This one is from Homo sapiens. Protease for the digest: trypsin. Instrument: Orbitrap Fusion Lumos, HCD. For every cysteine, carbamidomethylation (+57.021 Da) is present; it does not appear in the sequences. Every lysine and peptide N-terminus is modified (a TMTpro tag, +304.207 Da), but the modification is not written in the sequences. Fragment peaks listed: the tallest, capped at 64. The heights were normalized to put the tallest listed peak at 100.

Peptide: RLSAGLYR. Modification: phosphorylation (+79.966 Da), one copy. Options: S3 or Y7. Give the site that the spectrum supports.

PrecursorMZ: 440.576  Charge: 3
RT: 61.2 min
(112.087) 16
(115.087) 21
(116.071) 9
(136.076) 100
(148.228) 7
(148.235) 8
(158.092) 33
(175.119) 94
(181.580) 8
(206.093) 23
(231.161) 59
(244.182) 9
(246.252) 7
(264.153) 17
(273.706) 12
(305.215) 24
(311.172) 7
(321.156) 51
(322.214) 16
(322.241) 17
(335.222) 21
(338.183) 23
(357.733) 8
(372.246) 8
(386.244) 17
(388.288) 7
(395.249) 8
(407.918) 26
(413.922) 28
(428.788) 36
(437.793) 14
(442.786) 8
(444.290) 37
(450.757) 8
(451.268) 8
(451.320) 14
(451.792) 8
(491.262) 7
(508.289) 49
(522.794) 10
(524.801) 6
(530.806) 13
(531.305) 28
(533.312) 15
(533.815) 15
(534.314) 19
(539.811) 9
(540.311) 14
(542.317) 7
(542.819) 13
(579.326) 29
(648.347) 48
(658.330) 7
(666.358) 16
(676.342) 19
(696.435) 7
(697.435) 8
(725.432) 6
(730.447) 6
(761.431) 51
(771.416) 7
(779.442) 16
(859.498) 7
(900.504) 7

The ion evidence from y2 at 338.183, y4 at 508.289 and y5 at 579.326 matches a modified S3 and not a modification on Y7. S3 is the modified position, so the peptide reads RLS(ph)AGLYR.

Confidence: secure, 99%
What each peak is: 112.087 -> imm(R-NH3), 136.076 -> imm(Y), 158.092 -> y1-NH3, 175.119 -> y1, 231.161 -> b1++, 305.215 -> cleaved tag, 321.156 -> y2-NH3, 322.214 -> b3-H3PO4++, 338.183 -> y2, 357.733 -> b4-H3PO4++, 386.244 -> b5-H3PO4++, 407.918 -> precursor-H3PO4+++, 442.786 -> b6-H3PO4++, 451.268 -> y3, 491.262 -> y4-NH3, 508.289 -> y4, 579.326 -> y5, 648.347 -> y6-H3PO4, 761.431 -> y7-H3PO4